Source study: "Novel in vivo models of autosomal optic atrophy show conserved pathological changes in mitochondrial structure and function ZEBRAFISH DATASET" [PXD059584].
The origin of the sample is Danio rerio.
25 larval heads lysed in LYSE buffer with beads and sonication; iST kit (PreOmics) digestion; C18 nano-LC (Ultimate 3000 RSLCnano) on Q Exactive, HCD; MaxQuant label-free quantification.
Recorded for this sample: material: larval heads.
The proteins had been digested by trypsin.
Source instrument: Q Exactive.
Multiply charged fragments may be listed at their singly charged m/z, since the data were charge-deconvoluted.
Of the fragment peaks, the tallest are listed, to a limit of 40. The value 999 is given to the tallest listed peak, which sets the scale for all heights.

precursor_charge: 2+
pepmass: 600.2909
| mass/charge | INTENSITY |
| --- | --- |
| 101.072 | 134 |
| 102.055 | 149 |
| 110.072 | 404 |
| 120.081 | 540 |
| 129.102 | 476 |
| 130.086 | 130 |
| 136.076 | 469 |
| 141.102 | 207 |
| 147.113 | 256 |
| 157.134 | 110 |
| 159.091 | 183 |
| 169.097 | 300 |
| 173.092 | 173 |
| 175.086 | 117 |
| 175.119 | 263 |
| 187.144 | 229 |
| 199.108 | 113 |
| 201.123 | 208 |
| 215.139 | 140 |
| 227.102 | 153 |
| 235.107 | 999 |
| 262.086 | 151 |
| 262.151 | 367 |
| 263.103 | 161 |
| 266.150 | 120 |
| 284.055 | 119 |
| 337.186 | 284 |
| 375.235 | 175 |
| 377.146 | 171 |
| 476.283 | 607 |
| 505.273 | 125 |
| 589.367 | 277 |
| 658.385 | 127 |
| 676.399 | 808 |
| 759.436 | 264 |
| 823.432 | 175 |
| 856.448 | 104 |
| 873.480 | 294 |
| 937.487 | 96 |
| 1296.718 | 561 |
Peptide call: DFNM[Oxidation]SLTISR (prob. 99%)
Molecular formula: C50H82N14O18S; Calculated mass: 1198.5652 Da; Protein match: LIM domain-binding protein 3b isoform X1 (ldb3b, A0A8M2B2Z1)
Peak identities:
- Imm-F, 120.081
- y1, 175.119
- internal-LT-28, 187.144
- internal-SL, 201.123
- internal-LT, 215.139
- a2, 235.107
- internal-NM[Oxidation], 262.086
- y2, 262.151
- b2, 263.103
- y3, 375.235
- b3, 377.146
- y4, 476.283
- y5, 589.367
- y6-18, 658.385
- y6, 676.399
- y7-64, 759.436
- y7, 823.432
- y8-64, 873.480